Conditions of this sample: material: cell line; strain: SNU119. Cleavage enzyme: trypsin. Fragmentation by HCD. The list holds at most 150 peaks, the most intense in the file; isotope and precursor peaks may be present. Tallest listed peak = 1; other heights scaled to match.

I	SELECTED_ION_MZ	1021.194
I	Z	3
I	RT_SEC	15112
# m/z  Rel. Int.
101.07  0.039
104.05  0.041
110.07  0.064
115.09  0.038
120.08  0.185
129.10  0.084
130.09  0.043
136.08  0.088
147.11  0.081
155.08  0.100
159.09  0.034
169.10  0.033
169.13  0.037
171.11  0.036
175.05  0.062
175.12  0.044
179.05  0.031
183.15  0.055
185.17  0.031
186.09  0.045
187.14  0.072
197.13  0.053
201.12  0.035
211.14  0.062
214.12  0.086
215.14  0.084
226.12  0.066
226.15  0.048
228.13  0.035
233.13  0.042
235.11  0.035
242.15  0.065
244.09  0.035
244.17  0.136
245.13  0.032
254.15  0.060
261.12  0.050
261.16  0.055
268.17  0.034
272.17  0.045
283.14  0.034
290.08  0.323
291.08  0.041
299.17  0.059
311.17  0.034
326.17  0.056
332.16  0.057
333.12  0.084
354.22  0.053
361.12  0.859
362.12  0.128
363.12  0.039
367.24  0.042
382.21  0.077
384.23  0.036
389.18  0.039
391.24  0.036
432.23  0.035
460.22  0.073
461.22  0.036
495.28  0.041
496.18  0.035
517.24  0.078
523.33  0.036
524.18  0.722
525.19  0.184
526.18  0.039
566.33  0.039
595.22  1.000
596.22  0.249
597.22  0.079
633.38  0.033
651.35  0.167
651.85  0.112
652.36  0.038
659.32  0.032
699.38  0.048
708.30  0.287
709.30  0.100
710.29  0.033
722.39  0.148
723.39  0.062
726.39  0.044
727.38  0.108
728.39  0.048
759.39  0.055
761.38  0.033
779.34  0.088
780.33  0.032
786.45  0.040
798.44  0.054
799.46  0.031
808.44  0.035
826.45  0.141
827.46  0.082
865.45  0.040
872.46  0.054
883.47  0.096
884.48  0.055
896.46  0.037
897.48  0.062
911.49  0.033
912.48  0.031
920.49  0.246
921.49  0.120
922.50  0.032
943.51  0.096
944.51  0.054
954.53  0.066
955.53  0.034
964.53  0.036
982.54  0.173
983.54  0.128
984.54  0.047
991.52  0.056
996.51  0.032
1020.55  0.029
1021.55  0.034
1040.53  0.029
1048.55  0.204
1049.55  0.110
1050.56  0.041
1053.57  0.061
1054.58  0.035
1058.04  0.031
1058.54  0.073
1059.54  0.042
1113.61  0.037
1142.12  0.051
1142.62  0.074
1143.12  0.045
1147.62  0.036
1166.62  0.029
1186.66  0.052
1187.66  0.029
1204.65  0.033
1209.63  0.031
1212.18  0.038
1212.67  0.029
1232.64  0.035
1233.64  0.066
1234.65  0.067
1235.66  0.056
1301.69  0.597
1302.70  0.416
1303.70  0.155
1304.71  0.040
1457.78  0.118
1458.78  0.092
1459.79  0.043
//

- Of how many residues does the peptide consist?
  31 residues in total.

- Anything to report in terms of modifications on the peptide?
  Yes, this peptide carries carbamylation on the N-terminus.

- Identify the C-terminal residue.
  Residue: lysine (K).

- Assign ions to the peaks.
  147.11: y1
244.17: y2
391.24: y3
722.39: y6
920.49: y8
991.52: y9
1048.55: y10
1147.62: y11
1301.69: y13
651.35: y13++
1457.78: y15
1142.12: y24++
175.05: b1
290.08: b2
361.12: b3
524.18: b4
595.22: b5
708.30: b6
779.34: b7
129.10: y1-H2O
130.09: y1-NH3
226.15: y2-H2O
333.12: a3
496.18: a4
155.08: internal GP
169.10: internal AP
169.13: internal VP-CO
183.15: internal PL-CO
186.09: internal GAG
197.13: internal VP
211.14: internal PL
214.12: internal GVG
226.12: internal AGP
228.13: internal VGA
233.13: internal PY-CO
235.11: internal AY
245.13: internal PF
254.15: internal GVP
261.12: internal PY
268.17: internal GPL
283.14: internal GAGP
311.17: internal GVPG
332.16: internal APY
367.24: internal GPLV
382.21: internal PGVGA
389.18: internal PYAG
460.22: internal PYAGA
517.24: internal PYAGAG
104.05: immonium M
120.08: immonium F
136.08: immonium Y
291.08: b2 M+1
362.12: b3 M+1
461.22: internal PYAGA M+1
525.19: b4 M+1
596.22: b5 M+1
597.22: b5 M+2
651.85: y13++ M+1
652.36: y13++ M+2
723.39: y6 M+1
921.49: y8 M+1
922.50: y8 M+2
1049.55: y10 M+1
1050.56: y10 M+2
1142.62: y24++ M+1
1143.12: y24++ M+2
1302.70: y13 M+1
1303.70: y13 M+2
1304.71: y13 M+3
1458.78: y15 M+1
1459.79: y15 M+2

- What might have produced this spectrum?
  - [Carbamyl]-MDAYALAPYAGAGPLVGVPGVGAPTPFSFPK (prob. 99%)

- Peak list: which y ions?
  y1, y2, y3, y6, y8, y9, y10, y11, y13, y15 and y24.

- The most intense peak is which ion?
  m/z 595.22 is due to b5, that is, the first 5 residues (MDAYA), charge 1+.

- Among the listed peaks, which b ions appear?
  b1, b2, b3, b4, b5, b6 and b7.

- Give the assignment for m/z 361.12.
  The m/z 361.12 peak is b3, meaning the first 3 residues (MDA), charge 1+.